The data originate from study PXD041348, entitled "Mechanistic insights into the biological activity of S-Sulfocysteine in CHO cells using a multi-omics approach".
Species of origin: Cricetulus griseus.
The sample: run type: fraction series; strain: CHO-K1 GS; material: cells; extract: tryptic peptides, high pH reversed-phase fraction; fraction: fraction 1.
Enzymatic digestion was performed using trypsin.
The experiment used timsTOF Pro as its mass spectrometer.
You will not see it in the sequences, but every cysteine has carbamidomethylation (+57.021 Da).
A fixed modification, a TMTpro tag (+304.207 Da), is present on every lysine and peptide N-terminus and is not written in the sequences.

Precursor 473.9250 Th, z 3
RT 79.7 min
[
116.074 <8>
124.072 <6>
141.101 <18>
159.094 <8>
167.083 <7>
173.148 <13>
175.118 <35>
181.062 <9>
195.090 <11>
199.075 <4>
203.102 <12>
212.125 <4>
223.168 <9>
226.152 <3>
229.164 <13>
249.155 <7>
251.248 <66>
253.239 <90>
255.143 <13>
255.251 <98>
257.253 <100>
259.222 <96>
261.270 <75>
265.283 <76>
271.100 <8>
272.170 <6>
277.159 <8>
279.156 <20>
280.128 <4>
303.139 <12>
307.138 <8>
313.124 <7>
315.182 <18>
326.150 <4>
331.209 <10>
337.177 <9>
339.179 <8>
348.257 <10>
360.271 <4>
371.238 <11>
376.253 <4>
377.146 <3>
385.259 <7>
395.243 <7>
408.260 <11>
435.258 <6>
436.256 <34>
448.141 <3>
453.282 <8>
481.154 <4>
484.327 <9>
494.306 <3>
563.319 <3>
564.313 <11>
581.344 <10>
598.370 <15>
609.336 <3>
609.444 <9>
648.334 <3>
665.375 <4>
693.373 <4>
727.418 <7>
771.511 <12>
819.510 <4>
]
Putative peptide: MQEENVIPR 90%
Elemental formula: C54[13C]7H103N15[15N]2O19S
Calculated monoisotopic mass: 1418.7512 Da
Intensity explained: 14%
From protein: Leucine-rich PPR motif-containing protein, mitochondrial (Lrpprc, G3GV47)
Location: 980-988
Species: Cricetulus griseus
Order taken from the database: none
Fragment ions:
  175.118 y1
  436.256 b1
  598.370 y5
  255.143 y2-NH3
  408.260 a1
  564.313 b2
  581.344 y5-NH3
  484.327 y4
  385.259 y3
  727.418 y6
  272.170 y2